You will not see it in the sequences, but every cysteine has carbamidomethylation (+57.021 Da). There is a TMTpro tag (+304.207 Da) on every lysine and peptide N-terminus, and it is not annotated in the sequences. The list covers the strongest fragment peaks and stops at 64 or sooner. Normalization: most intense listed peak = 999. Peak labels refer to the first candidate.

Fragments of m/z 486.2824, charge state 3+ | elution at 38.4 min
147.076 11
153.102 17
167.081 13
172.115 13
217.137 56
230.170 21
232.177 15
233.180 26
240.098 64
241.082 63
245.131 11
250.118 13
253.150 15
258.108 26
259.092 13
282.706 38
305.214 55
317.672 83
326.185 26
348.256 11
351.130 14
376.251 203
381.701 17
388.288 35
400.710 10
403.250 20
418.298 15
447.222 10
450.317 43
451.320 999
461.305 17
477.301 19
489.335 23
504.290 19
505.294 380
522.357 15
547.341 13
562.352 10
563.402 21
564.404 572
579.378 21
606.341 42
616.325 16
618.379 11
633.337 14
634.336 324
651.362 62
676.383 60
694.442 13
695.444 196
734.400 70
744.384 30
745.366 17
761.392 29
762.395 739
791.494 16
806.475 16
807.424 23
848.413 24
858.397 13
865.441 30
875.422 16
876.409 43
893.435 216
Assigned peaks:
217.137: int(ML-CO)
240.098: int(EQ-H2O)
241.082: int(EE-H2O)
245.131: int(ML)
258.108: int(EQ)
259.092: int(EE)
282.706: y2²⁺
305.214: tag ion
348.256: a1
376.251: b1
451.320: y1
477.301: a2
505.294: b2
564.404: y2
606.341: a3
616.325: b3-H2O
634.336: b3
695.444: y3
734.400: a4
744.384: b4-H2O
745.366: b4-NH3
762.395: b4
806.475: y4-NH3
865.441: a5
875.422: b5-H2O
876.409: b5-NH3
893.435: b5
Top hit: AEEQMLK [99%]
Modified residues: only the fixed ones
Chemical formula: C51[13C]14H111N11[15N]4O19S
Theoretical neutral mass: 1455.8252 Da
Precursor error: +0.1 ppm
Share of listed intensity explained: 84%
Cleavages seen: 6 of 6
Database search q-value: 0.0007
Protein match: Eukaryotic translation initiation factor 3 subunit A (Eif3a, P23116)
Position in protein: 818-824
Measured neutral mass: 1455.825 Da
Residues the ladder does not order: none

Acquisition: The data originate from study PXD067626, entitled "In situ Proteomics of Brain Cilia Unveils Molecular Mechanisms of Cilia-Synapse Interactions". The sample was obtained from Mus musculus. Sample details: extract: streptavidin-enriched biotinylated proteins; fraction: fraction 4. Protease used: trypsin. Peptide fragmentation: HCD.